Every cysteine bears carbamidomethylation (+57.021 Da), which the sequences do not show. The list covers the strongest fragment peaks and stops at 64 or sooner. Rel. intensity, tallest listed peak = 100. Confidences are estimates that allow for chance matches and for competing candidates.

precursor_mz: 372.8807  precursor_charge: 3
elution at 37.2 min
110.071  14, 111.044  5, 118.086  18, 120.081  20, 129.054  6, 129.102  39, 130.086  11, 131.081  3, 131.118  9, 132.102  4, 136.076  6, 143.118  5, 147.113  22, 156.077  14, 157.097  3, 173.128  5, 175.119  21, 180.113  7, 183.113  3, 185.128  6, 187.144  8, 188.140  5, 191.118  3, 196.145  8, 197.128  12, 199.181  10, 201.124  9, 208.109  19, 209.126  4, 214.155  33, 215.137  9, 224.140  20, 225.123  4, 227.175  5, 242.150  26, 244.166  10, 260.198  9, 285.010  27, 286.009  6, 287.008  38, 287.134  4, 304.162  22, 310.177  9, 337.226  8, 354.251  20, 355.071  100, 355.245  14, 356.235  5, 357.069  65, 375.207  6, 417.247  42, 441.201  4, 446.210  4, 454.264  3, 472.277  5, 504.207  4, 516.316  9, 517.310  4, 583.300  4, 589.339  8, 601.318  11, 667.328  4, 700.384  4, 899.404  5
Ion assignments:
y1 +R 175.119
y2 +E 304.162
y3 +I 417.247
y3++ 209.126
y4 +V 516.316
b4 472.277
b5 +E 601.318
b6 +V 700.384
y2-NH3 287.134
b4-H2O 454.264
Best hit: KTIEEVIER, almost certain
Formula: C48H85N13O17; Error: +1.5 ppm; Matched intensity: 15%; Precursor neutral mass: 1115.620 Da

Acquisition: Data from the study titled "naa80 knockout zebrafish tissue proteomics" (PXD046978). Sample species: Danio rerio. Zebrafish carrying CRISPR knockout alleles of naa80, the actin N-terminal acetyltransferase, were used to test whether Naa80 acetylates actins in vivo. Skeletal muscle, heart and gut from wild-type, heterozygous and homozygous (two allele) adult fish were analysed by shotgun proteomics to read actin N-terminal acetylation status. The proteins had been digested by trypsin. Setup: Orbitrap Exploris 480, HCD.